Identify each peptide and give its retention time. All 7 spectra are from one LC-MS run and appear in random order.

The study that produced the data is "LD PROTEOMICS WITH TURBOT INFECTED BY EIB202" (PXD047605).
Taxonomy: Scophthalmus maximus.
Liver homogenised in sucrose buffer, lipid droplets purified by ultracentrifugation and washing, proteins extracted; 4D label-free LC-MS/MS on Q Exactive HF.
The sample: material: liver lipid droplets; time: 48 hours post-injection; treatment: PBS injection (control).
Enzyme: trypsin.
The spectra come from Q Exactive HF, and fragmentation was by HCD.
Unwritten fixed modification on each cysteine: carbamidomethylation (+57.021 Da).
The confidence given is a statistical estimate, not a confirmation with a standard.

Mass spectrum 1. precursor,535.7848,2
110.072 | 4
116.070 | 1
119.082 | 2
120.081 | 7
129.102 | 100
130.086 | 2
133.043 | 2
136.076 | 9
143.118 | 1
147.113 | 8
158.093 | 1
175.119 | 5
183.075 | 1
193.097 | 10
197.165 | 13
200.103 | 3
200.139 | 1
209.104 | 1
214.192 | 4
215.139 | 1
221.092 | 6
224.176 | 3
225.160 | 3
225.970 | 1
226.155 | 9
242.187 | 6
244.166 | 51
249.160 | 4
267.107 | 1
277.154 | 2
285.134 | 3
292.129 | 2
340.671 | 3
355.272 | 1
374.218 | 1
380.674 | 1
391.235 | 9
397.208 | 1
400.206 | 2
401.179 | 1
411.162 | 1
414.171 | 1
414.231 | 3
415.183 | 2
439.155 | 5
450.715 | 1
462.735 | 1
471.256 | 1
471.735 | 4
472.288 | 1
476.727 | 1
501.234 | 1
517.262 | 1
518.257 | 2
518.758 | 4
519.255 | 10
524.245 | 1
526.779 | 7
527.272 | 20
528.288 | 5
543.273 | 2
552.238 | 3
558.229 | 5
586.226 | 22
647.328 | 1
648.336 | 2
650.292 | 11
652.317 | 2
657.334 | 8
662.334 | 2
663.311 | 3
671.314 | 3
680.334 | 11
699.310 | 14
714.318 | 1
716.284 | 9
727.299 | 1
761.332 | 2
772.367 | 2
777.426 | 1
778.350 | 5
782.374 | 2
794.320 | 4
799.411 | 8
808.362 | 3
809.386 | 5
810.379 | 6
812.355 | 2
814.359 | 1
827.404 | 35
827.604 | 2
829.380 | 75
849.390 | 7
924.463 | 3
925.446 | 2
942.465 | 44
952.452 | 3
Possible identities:
1. KIGDEHFPK, 0.99
Fragment annotation: H immonium (110.072) | F immonium (120.081) | y1-H2O (129.102) | y1-NH3 (130.086) | y1 (147.113) | a2 (214.192) | b2-H2O (224.176) | b2-NH3 (225.160) | y2-H2O (226.155) | b2 (242.187) | y2 (244.166) | int(EH) (267.107) | int(HF) (285.134) | b6^2+ (340.671) | y3 (391.235) | b4-NH3 (397.208) | b4 (414.231) | int(IGDE) (415.183) | int(GDEH) (439.155) | b8^2+ (462.735) | y8^2+ (471.735) | p-H2O^2+ (526.779) | p-NH3^2+ (527.272) | y4 (528.288) | b5 (543.273) | y5 (657.334) | b6-H2O (662.334) | b6-NH3 (663.311) | b6 (680.334) | y6 (772.367) | a7 (799.411) | b7-H2O (809.386) | b7-NH3 (810.379) | y7-NH3 (812.355) | b7 (827.404) | y7 (829.380) | b8 (924.463) | y8-NH3 (925.446) | y8 (942.465)
Retention time: 6.8 min

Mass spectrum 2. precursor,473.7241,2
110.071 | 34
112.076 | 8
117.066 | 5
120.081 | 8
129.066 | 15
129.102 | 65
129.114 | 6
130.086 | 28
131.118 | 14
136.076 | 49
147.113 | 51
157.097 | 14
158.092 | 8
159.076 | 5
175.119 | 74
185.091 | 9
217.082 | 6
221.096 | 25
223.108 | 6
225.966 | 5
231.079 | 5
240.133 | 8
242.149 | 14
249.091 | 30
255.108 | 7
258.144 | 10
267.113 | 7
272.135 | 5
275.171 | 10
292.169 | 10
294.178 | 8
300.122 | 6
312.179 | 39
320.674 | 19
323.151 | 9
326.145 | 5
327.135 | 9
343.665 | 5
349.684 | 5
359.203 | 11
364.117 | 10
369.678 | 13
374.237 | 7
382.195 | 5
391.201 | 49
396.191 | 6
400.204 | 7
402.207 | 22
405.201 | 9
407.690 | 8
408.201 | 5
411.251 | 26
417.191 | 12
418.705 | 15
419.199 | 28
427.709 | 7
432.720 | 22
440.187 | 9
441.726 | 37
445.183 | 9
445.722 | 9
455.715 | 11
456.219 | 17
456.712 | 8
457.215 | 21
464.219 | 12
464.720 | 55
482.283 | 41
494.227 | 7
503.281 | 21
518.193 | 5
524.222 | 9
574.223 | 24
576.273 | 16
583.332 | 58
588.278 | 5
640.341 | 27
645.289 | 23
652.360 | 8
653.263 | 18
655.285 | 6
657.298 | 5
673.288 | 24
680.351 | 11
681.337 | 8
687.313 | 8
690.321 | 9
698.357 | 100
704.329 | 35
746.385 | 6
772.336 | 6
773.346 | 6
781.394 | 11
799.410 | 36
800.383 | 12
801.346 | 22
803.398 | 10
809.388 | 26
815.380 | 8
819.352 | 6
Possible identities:
1. M[+15.9949]TDTAVHR, 0.99
Fragment annotation: H immonium (110.071) | R immonium (129.114) | y1-NH3 (158.092) | y1 (175.119) | b2-CH4SO (185.091) | a2 (221.096) | b2-H2O (231.079) | b2 (249.091) | y5^2+ (292.169) | y2 (312.179) | y6^2+ (349.684) | b3 (364.117) | y7-H2O^2+ (391.201) | y7^2+ (400.204) | y3 (411.251) | p-CH4SO^2+ (441.726) | p-H2O^2+ (464.720) | y4 (482.283) | b5-H2O (518.193) | y5 (583.332) | y6-H2O (680.351) | y6-NH3 (681.337) | y6 (698.357) | b7 (772.336) | y7-H2O (781.394) | y7 (799.410)
Probable second peptide in the scan: GSYHEVQK, charge 2, m/z 474.23; its peaks: y1 (147.113) | y2 (275.171) | b4 (445.183) | y4 (503.281) | b5 (574.223) | y5 (640.341)
Retention time: 3.0 min

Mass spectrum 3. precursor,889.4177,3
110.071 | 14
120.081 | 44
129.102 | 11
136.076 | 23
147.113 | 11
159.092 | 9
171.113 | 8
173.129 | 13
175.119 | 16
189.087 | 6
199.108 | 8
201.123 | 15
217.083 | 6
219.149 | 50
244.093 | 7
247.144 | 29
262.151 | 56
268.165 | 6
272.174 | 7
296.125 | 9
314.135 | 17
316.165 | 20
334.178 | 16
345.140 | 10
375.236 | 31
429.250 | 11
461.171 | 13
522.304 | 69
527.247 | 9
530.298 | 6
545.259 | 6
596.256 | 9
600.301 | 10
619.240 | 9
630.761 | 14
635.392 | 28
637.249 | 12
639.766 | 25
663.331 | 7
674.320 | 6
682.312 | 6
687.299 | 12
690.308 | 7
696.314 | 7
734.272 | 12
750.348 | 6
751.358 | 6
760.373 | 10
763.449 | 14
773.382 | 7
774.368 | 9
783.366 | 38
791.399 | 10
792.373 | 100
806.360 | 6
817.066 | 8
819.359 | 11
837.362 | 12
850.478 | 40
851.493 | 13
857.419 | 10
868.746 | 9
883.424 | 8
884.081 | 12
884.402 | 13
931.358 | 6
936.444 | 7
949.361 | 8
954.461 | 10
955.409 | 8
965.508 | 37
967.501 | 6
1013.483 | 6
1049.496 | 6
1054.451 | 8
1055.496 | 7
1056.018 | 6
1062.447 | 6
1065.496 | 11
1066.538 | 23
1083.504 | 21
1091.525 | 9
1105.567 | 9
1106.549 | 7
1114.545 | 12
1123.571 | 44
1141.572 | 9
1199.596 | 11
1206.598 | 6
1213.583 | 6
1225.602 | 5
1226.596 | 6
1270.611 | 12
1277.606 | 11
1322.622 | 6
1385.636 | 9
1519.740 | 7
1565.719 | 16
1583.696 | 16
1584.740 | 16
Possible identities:
1. FVSITDQYEPTDM[+15.9949]GTDSQIFISR, 0.99
Fragment annotation: F immonium (120.081) | Y immonium (136.076) | int(PT-CO) (171.113) | int(SI-CO) (173.129) | y1 (175.119) | int(TD-CO) (189.087) | int(PT) (199.108) | int(SI) (201.123) | int(TD) (217.083) | a2 (219.149) | int(DQ) (244.093) | b2 (247.144) | y2 (262.151) | int(PTD-H2O) (296.125) | int(PTD) (314.135) | b3-H2O (316.165) | b3 (334.178) | int(TDQ) (345.140) | y3 (375.236) | b4-H2O (429.250) | int(PTDM[+15.9949]) (461.171) | y4 (522.304) | b5-H2O (530.298) | int(PTDM[+15.9949]GT) (619.240) | y5 (635.392) | b6 (663.331) | y14-CH4SO^2+ (760.373) | y6 (763.449) | b7-H2O (773.382) | b7-NH3 (774.368) | y14-H2O^2+ (783.366) | b7 (791.399) | y14^2+ (792.373) | y7 (850.478) | b8-H2O (936.444) | b8 (954.461) | y8 (965.508) | b9-H2O (1065.496) | b9 (1083.504) | y10-H2O (1105.567) | y10-NH3 (1106.549) | y10 (1123.571) | y11 (1270.611) | y12 (1385.636) | y14-CH4SO (1519.740) | y14-H2O (1565.719)
Retention time: 56.5 min

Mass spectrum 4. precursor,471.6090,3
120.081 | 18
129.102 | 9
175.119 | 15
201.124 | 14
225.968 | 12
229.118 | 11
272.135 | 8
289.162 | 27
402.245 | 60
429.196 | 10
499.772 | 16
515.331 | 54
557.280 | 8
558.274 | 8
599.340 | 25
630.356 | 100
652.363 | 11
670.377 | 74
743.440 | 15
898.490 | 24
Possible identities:
1. KLLDEALDLINR, 0.99
Fragment annotation: y1 (175.119) | int(LD-CO) (201.124) | int(LD) (229.118) | y2-NH3 (272.135) | y2 (289.162) | y3 (402.245) | int(LDEA) (429.196) | y4 (515.331) | b5 (599.340) | y5 (630.356) | b6-H2O (652.363) | b6 (670.377) | y6 (743.440) | b8 (898.490)
Retention time: 58.2 min

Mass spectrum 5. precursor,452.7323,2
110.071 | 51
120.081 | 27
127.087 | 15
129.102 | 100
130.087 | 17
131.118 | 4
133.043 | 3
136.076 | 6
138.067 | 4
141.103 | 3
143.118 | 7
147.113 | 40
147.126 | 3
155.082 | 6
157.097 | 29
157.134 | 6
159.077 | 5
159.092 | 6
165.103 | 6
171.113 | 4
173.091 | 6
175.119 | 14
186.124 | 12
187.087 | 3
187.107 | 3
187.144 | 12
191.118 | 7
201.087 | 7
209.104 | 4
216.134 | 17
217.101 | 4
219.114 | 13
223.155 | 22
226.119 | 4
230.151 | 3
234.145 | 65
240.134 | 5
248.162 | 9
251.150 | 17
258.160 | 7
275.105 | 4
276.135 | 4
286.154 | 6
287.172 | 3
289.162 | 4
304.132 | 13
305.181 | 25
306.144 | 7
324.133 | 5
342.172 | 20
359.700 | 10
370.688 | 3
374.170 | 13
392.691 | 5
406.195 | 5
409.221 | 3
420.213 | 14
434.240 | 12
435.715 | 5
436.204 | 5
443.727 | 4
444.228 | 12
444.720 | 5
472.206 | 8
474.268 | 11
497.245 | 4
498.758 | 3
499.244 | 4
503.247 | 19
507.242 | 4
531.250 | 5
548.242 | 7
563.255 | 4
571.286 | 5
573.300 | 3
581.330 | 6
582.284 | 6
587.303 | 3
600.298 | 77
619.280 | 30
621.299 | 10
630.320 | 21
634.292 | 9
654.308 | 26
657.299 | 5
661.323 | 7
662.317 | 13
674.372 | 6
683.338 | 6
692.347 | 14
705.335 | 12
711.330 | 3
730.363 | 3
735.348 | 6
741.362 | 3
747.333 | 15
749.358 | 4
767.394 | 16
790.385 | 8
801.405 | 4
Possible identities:
1. HLFSDGTK, 0.99
Fragment annotation: H immonium (110.071) | F immonium (120.081) | y1-H2O (129.102) | y1-NH3 (130.087) | y1 (147.113) | a2 (223.155) | y2-H2O (230.151) | y2 (248.162) | b2 (251.150) | y3-H2O (287.172) | y3 (305.181) | y4 (420.213) | p-H2O^2+ (443.727) | y5 (507.242) | y6 (654.308) | b6 (657.299) | y7 (767.394)
Probable second peptide in the scan: GVM[+15.9949]PPGSDK, charge 2, m/z 452.22; its peaks: b2 (157.097) | b3 (304.132) | y4 (406.195) | y5 (503.247) | y6 (600.298) | y7 (747.333)
Retention time: 7.1 min

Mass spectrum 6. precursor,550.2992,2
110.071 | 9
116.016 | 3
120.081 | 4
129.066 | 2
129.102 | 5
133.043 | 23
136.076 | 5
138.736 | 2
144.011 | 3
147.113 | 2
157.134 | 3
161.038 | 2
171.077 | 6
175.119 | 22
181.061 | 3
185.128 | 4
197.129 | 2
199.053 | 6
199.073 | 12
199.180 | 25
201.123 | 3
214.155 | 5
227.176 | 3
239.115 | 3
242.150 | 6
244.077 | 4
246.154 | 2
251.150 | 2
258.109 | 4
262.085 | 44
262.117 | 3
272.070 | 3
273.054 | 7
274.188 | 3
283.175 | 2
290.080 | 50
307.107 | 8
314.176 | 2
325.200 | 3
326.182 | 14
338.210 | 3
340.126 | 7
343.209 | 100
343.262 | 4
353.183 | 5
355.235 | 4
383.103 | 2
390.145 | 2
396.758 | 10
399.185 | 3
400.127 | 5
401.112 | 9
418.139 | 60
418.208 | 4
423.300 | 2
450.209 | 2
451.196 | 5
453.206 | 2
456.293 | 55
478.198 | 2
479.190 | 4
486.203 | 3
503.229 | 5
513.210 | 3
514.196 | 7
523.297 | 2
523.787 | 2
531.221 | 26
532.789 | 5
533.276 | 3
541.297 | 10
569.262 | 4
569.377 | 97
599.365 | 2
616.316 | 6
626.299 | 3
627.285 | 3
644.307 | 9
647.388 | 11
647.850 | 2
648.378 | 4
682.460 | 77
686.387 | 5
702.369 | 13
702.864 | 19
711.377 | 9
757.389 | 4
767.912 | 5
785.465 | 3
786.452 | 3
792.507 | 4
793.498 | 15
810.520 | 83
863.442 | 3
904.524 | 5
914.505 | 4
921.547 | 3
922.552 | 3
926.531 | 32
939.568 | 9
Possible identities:
1. CEQLLIPAR, 0.99
Fragment annotation: a1 (133.043) | y1 (175.119) | int(LL-CO) (199.180) | int(QL-CO) (214.155) | int(LL) (227.176) | int(QL) (242.150) | y2 (246.154) | int(EQ) (258.109) | a2 (262.085) | b2-H2O (272.070) | b2 (290.080) | y3-H2O (325.200) | y3-NH3 (326.182) | y3 (343.209) | int(QLL) (355.235) | a3 (390.145) | b3-H2O (400.127) | b3-NH3 (401.112) | b3 (418.139) | y4 (456.293) | a4 (503.229) | b4-H2O (513.210) | b4-NH3 (514.196) | b4 (531.221) | p-H2O^2+ (541.297) | y5 (569.377) | a5 (616.316) | b5-H2O (626.299) | b5-NH3 (627.285) | b5 (644.307) | y6 (682.460) | b6 (757.389) | y7-NH3 (793.498) | y7 (810.520) | y8-H2O (921.547) | y8-H2O isotope (922.552) | y8 (939.568)
Retention time: 30.4 min

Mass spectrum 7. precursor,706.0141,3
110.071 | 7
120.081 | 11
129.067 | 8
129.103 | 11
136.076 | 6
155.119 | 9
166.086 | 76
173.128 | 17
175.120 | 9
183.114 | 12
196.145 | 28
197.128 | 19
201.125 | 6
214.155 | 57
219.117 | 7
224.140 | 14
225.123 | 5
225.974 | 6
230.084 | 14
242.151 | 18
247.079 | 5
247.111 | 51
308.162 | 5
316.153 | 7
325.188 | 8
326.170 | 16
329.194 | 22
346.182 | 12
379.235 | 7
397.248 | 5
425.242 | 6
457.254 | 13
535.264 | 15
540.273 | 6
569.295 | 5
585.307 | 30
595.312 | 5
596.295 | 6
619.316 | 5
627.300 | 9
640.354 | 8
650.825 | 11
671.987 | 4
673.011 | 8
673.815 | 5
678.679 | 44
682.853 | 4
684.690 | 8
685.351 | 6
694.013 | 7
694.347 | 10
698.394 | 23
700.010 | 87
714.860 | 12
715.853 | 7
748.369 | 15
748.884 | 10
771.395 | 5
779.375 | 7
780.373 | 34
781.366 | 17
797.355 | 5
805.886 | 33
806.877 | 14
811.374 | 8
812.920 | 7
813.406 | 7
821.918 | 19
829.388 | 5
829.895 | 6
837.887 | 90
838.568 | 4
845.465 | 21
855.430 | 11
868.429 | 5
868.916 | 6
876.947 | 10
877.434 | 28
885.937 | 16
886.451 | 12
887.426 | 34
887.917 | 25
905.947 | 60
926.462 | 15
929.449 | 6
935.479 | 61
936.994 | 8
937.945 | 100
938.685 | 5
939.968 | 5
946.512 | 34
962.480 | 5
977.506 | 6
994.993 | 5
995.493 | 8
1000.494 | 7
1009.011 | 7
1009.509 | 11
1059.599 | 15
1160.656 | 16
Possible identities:
1. VM[+15.9949]VQTEDHTLTFIQQPGR, 0.90
Fragment annotation: H immonium (110.071) | F immonium (120.081) | y1 (175.120) | b2-CH4SO (183.114) | a2 (219.117) | b2 (247.111) | y3 (329.194) | b3 (346.182) | y4 (457.254) | y5 (585.307) | b11-H2O^2+ (627.300) | y11-H2O^2+ (640.354) | p-CH4SO^3+ (684.690) | y6 (698.394) | p-H2O^3+ (700.010) | y13^2+ (771.395) | y14-H2O^2+ (812.920) | y14-NH3^2+ (813.406) | y14^2+ (821.918) | y7 (845.465) | y15-H2O^2+ (876.947) | y15-NH3^2+ (877.434) | y15^2+ (885.937) | y16-H2O^2+ (926.462) | y16^2+ (935.479) | y8 (946.512) | b17-H2O^2+ (962.480) | y17-NH3^2+ (1000.494) | y17^2+ (1009.011) | y17^2+ isotope (1009.509) | y9 (1059.599) | y10 (1160.656)
Retention time: 34.7 min